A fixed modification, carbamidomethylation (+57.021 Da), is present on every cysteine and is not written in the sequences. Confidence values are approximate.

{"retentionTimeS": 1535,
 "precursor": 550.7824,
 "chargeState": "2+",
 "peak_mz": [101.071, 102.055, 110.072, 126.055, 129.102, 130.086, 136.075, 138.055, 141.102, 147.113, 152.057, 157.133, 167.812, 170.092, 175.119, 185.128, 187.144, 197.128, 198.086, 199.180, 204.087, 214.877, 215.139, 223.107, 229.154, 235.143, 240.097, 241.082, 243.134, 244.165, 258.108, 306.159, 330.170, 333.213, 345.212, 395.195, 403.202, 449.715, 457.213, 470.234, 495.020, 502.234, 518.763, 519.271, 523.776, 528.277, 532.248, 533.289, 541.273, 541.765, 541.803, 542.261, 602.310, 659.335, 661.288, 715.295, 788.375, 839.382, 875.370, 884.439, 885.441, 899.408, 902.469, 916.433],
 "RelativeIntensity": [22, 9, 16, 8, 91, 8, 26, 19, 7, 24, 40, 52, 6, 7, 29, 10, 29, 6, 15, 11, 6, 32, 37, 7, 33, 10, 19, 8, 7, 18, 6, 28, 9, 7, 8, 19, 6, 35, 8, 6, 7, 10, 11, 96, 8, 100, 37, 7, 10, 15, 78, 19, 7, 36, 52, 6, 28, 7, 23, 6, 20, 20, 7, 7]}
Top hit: AIQEGPGDSVK [99%]
Monoisotopic mass: 1099.5510 Da
Share of listed intensity explained: 29%
Cleavages seen: 6 of 10
Observed mass: 1099.550 Da
Labelled peaks:
| m/z | ion |
|---|---|
| 101.07 | Q immonium |
| 102.06 | E immonium |
| 129.10 | y1-H2O |
| 130.09 | y1-NH3 |
| 147.11 | y1 |
| 157.13 | a2 |
| 185.13 | b2 |
| 229.15 | y2-NH3 |
| 330.17 | y7++ |
| 333.21 | y3 |
| 449.72 | y9-H2O++ |
| 602.31 | y6 |
| 659.34 | y7 |
| 788.38 | y8 |
| 899.41 | y9-NH3 |
| 916.43 | y9 |

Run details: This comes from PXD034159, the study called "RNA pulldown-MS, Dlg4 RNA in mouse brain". The sample was obtained from Mus musculus. Experimental condition: material: brain lysate; extract: RNA pulldown eluate (biotin elution). The enzyme used for digestion was trypsin. Instrument = Q Exactive HF.